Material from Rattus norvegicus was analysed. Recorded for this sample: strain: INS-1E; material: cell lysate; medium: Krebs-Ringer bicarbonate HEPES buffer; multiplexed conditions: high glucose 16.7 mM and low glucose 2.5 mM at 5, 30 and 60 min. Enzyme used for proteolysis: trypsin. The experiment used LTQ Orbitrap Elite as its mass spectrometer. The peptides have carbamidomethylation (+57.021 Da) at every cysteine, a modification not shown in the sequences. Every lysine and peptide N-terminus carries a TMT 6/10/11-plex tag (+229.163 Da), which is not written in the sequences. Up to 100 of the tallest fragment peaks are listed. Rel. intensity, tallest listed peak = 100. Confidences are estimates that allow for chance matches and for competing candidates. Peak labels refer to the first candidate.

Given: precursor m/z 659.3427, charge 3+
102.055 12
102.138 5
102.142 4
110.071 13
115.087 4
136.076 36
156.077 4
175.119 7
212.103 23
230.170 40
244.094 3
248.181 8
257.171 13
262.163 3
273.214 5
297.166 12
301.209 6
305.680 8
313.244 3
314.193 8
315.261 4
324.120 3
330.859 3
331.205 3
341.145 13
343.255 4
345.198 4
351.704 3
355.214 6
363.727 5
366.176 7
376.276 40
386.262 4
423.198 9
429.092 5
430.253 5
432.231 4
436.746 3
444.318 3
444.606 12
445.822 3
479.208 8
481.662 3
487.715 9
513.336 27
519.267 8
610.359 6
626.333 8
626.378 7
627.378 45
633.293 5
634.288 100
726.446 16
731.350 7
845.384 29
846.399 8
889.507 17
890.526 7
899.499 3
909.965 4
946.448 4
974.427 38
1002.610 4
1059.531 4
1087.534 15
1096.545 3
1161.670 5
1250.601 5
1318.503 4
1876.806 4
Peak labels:
mz,ion
376.276,y1
513.336,y2
257.171,y2(2+)
627.378,y3
314.193,y3(2+)
726.446,y4
363.727,y4(2+)
889.507,y5
345.198,b1
432.231,b2
519.267,b3
634.288,b4
845.384,b6
974.427,b7
305.680,y3-17(2+)
355.214,y4-17(2+)
436.746,y5-17(2+)
212.103,int(PN)
244.094,int(NE)
341.145,int(PNE)
102.055,immonium E
110.071,immonium H
136.076,immonium Y
230.170,tag ion
Proposed peptide: DSSDPNELYVNHK (confident, 99%)
Elemental formula: C80[13C]8H136N20[15N]2O29
Calculated monoisotopic mass: 1975.0053 Da
Matched intensity: 67%
Cleavages seen: 11 of 12
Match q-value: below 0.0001
Neutral mass: 1975.006 Da
Residues whose order the peaks leave open: P5-N6